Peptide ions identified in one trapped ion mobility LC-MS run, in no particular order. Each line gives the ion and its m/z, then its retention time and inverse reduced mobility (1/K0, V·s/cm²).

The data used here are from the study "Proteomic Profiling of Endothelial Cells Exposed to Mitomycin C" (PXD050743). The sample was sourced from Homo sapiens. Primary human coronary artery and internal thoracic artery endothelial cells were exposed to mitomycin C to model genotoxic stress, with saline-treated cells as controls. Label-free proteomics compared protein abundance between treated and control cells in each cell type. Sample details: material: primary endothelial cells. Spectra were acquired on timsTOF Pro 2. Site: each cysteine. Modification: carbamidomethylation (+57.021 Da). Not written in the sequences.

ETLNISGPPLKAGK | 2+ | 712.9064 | 24.8 min | 0.997
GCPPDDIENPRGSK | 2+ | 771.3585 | 9.6 min | 0.998
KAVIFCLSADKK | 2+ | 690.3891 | 20.3 min | 0.990
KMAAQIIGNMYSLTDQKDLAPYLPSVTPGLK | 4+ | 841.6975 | 56.4 min | 1.052
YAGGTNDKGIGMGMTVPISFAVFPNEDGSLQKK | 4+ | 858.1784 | 55.3 min | 1.044
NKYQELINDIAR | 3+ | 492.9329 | 33.6 min | 0.790
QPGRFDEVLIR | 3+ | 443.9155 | 27.2 min | 0.778
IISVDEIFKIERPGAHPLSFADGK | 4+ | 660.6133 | 52.0 min | 0.930
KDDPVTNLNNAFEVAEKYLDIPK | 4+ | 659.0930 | 60.7 min | 0.846
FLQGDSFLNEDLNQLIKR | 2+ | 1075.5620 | 54.8 min | 1.290
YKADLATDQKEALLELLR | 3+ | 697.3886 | 48.7 min | 0.834
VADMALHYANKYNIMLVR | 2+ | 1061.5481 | 40.6 min | 1.262
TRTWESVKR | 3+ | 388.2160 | 7.5 min | 0.715
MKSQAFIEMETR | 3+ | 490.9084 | 21.9 min | 0.764
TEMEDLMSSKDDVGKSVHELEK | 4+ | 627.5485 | 29.7 min | 0.875
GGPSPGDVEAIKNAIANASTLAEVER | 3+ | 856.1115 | 55.6 min | 1.105
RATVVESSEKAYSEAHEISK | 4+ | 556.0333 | 15.7 min | 0.849
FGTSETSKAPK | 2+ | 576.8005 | 7.3 min | 0.936
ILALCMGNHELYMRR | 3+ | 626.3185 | 33.5 min | 0.883
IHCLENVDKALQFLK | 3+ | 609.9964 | 43.0 min | 0.879
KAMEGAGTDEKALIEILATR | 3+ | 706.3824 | 45.0 min | 0.895
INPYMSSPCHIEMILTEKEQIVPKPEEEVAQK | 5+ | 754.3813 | 46.8 min | 0.995
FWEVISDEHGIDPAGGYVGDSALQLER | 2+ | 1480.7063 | 53.1 min | 1.405
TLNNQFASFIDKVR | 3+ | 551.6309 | 45.4 min | 0.835
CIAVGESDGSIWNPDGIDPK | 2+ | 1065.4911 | 42.7 min | 1.177
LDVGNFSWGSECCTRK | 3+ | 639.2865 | 33.1 min | 0.849
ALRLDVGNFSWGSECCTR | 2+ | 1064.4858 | 44.1 min | 1.174
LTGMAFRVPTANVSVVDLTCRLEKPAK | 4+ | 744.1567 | 50.7 min | 0.949
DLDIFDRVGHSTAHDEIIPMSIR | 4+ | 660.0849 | 51.3 min | 0.950
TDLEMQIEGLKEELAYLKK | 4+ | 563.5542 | 54.7 min | 0.829
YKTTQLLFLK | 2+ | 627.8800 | 35.4 min | 0.953
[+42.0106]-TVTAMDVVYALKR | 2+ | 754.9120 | 44.3 min | 1.097
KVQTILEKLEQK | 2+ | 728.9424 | 25.6 min | 1.040
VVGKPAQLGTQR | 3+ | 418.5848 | 9.4 min | 0.782
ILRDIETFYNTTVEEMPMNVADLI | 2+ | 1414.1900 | 62.6 min | 1.376
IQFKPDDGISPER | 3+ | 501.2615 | 21.2 min | 0.799
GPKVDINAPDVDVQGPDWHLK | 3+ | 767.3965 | 38.5 min | 0.962
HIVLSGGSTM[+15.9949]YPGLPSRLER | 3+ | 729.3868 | 30.1 min | 0.907
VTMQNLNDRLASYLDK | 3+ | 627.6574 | 40.8 min | 0.831
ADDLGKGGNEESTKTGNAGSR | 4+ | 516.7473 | 6.1 min | 0.851
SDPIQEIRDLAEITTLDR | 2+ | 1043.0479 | 59.8 min | 1.226
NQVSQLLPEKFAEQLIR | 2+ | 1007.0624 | 54.6 min | 1.187
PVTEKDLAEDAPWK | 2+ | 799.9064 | 27.7 min | 1.035
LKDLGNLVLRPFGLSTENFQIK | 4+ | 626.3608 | 55.9 min | 0.924
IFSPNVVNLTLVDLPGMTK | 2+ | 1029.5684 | 61.2 min | 1.181
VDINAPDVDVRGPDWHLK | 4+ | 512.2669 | 37.1 min | 0.791
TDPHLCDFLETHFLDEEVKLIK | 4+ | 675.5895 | 56.1 min | 0.877
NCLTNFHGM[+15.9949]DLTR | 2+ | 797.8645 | 20.2 min | 1.037
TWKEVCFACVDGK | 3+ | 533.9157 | 27.2 min | 0.795